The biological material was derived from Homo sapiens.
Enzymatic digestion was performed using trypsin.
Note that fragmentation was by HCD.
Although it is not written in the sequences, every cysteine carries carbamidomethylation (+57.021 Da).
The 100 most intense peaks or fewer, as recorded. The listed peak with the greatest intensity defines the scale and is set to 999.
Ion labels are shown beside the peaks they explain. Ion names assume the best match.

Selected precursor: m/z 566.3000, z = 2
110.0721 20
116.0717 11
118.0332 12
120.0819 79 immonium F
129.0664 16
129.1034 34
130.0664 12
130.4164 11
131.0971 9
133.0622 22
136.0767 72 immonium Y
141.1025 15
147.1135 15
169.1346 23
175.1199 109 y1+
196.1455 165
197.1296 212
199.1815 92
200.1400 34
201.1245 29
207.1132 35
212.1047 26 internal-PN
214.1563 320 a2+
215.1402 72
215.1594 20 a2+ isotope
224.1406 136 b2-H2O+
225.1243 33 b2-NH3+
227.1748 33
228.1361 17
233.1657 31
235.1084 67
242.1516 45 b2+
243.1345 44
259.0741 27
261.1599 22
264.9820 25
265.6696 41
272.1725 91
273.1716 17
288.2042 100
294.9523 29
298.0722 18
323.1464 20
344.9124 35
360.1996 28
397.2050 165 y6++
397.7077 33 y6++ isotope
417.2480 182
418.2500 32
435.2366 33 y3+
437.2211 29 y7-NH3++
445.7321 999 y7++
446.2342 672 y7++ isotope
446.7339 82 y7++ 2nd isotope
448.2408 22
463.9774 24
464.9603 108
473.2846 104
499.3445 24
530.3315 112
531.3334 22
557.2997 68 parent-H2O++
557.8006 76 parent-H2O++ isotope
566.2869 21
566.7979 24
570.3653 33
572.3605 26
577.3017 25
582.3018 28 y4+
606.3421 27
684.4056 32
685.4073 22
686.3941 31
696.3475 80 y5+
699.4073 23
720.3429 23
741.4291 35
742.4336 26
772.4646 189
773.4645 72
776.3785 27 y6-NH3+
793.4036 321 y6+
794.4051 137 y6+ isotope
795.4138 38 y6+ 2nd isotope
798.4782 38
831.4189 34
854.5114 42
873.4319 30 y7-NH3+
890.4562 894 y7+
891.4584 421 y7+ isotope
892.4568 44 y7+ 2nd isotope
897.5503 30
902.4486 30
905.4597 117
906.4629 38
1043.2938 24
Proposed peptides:
- QLPPNFPYR, probability 0.90
Mass error: -1.6 ppm
Explained intensity: 62%
Source protein: Lysosomal-associated transmembrane protein 4B (LAPTM4B, Q86VI4)
Location: 226-234
Taxon: Homo sapiens
Neutral mass: 1130.585 Da
Order not shown by the fragments: Q1-L2, P7-Y8